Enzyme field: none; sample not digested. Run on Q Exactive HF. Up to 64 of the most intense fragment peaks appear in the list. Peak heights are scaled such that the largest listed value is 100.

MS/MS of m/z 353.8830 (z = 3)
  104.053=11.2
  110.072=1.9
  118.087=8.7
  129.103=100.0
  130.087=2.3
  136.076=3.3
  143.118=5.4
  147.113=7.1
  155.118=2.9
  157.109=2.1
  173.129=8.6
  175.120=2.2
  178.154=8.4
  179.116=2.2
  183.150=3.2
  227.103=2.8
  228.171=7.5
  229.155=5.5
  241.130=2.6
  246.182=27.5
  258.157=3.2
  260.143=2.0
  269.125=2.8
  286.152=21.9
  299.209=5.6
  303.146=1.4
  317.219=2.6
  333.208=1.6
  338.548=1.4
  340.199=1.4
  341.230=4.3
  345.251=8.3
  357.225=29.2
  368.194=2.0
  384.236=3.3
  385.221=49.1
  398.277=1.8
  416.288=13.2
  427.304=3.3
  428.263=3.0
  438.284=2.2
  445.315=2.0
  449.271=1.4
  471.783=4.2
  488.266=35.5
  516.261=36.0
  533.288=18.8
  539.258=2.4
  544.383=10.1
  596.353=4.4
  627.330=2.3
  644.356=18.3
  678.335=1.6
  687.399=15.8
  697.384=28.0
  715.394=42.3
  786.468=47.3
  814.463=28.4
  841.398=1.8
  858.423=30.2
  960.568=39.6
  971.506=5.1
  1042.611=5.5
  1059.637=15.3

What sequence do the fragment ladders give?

The 3+ precursor ion, m/z 353.8830, has neutral mass 1058.627 Da.

y ladder, read from the C-terminal end, beginning with water plus a proton (19.018):
y1 118.087: +99.069 = V
y2 246.182: +128.095 = K
y3 345.251: +99.069 = V
y4 416.288: +71.037 = A
y5 544.383: +128.095 = K
Whole peptide (MH+) minus the last y ion: 515.25 = a stretch that the mass alone does not identify

Start at 1.007 (a proton) and follow the b series from the N-terminus:
b2 286.152: +285.145 = possibly E + R, or V + W (order not shown)
b3 385.221: +99.069 = V
b4 516.261: +131.040 = M
b5 644.356: +128.095 = K
b6 715.394: +71.038 = A
b7 814.463: +99.069 = V
From the last b ion to the whole peptide (MH+ - H2O): 227.16 = possibly K + V (order not shown)

So far the sequence reads <gap 285.145>VMKAVKV, with masses in place of the unread parts.

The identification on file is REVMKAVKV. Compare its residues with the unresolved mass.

Gap 285.145 -> RE (285.144)
Its calculated mass is 1058.627 Da, and the precursor gives 1058.627.

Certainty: near certain, 99%
What each peak is:
118.087: y1
246.182: y2
345.251: y3
173.129: y3²⁺
416.288: y4
544.383: y5
286.152: b2
385.221: b3
516.261: b4
644.356: b5
715.394: b6
814.463: b7
471.783: b8²⁺
228.171: y2-H2O
229.155: y2-NH3
398.277: y4-H2O
269.125: b2-NH3
368.194: b3-NH3
627.330: b5-NH3
697.384: b6-H2O
258.157: a2
357.225: a3
488.266: a4
687.399: a6
786.468: a7
1059.637: parent
260.143: internal MK
299.209: internal KAV
427.304: internal KAVK
104.053: imm M